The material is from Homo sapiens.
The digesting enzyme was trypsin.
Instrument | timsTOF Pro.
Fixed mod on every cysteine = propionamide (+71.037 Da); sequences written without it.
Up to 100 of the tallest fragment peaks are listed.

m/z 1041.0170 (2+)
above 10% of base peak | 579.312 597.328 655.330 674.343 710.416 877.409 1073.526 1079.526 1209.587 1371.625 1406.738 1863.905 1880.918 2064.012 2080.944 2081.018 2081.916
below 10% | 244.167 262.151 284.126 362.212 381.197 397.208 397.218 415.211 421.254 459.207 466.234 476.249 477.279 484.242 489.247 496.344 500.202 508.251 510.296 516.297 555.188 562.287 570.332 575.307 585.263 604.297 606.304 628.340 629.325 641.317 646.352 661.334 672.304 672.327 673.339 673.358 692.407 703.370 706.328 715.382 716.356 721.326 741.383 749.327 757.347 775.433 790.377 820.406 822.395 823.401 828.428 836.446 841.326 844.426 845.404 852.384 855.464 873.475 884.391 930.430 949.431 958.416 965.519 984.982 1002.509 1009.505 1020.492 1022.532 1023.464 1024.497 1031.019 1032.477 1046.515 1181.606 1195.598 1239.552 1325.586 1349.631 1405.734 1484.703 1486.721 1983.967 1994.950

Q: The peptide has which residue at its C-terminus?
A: R, arginine.

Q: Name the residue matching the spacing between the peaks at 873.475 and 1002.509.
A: The distance between the peaks is 129.034, which fits the residue mass of glutamate (E), 129.043.

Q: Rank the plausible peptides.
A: SLPADILYEDQQCLVFR [confident, 99%]

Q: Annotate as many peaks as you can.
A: int PAD at 284.13 | int LPAD at 397.21 | y3 at 421.25 | b5-H2O at 466.23 | b5 at 484.24 | b6-H2O at 579.31 | b6 at 597.33 | int PADILY at 673.36 | b7-H2O at 692.41 | b7 at 710.42 | y6 at 836.45 | b8-H2O at 855.46 | b8 at 873.48 | b9 at 1002.51 | y8 at 1079.53 | y10 at 1371.63 | y11 at 1484.70 | y15-NH3 at 1863.91 | y15 at 1880.92
Another precursor seems to contribute: IFTLGNSEFPVSWDNEVK [z=2] - y5 at 604.30 | b6 at 646.35 | y6 at 790.38 | y7 at 877.41 | y9 at 1073.53 | y11 at 1349.63